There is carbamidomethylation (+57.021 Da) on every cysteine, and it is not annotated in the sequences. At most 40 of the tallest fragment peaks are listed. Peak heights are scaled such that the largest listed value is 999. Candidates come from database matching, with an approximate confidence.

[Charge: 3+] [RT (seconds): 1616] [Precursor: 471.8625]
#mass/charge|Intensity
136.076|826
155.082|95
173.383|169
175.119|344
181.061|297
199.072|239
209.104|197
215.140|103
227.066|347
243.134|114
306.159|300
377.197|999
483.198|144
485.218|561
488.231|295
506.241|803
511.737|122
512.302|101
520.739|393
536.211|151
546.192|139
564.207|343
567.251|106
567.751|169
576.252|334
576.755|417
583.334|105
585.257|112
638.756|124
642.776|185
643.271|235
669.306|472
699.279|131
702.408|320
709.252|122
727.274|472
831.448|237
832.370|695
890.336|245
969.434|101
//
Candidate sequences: {"EDEAHYYEAMR": "99%"}
Modifications: none
Elemental formula: C60H84N16O22S
Calculated mass: 1412.5667 Da
Intensity explained: 73%
From protein: RNA polymerase-associated protein RapA (rapA, A0A0D8FVN3)
Organism: Ferrimicrobium acidiphilum
Measured neutral mass: 1412.566 Da
Order taken from the database: none
Interpreted peaks:
immonium Y 136.08
y_1 175.12
internal AH 209.10
b_2-H2O 227.07
y_2 306.16
y_3 377.20
y_7++ 485.22
y_4-H2O 488.23
y_4 506.24
y_8-H2O++ 511.74
y_8++ 520.74
b_5-H2O 564.21
y_9-H2O++ 576.25
y_9-H2O++ M+1 576.76
y_9++ 585.26
y_10++ 642.78
y_5 669.31
b_6-H2O 727.27
y_6 832.37
b_7-H2O 890.34
y_7 969.43

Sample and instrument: The sample was prepared from Ferrimicrobium acidiphilum DSM 19497. The sample: strain: DSM 19497; material: cells. Cleavage enzyme: trypsin. Instrument: Orbitrap Fusion, HCD.